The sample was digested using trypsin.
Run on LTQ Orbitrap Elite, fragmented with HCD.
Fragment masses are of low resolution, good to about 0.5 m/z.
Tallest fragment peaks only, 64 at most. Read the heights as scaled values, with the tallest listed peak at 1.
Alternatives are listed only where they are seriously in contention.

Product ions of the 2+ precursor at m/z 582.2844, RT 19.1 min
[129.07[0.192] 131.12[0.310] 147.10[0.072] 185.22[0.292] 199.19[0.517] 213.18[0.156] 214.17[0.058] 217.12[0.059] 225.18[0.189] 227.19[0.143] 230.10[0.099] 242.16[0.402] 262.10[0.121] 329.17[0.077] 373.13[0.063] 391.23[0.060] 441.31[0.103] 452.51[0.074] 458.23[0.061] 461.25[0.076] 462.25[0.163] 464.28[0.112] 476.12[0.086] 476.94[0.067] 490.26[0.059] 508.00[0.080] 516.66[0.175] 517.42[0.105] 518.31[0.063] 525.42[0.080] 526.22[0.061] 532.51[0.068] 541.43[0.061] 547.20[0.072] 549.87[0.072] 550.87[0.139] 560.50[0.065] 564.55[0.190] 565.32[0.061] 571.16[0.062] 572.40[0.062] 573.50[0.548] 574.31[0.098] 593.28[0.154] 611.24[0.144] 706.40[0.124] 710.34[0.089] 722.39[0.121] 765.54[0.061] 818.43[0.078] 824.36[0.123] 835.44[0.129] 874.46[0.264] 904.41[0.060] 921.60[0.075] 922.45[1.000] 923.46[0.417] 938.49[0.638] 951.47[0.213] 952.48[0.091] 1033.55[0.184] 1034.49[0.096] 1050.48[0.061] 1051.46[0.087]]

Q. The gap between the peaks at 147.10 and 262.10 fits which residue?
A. The spacing comes out at 115.00. That corresponds to aspartate (D), residue mass 115.03.

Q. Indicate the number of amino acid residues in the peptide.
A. 10 residues.

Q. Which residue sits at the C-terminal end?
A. K, that is, lysine.

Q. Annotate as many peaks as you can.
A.
ion	m/z
y8	922.45
prec-H2O^2	573.50
y8 iso1	923.46
b2	242.16
a8	874.46
y1-H2O	129.07
b2-NH3	225.18
y9-NH3	1033.55
y4	462.25
y5	593.28
y7	835.44
y6	706.40
y2	262.10
b4-NH3	441.31
y9-NH3 iso1	1034.49
y7-NH3	818.43
b3	329.17
y1	147.10
y3-H2O	373.13
b4	458.23
y9	1050.48
y8-H2O	904.41
y3	391.23

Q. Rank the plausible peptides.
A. {"LQSELMAEDK": "almost certain"}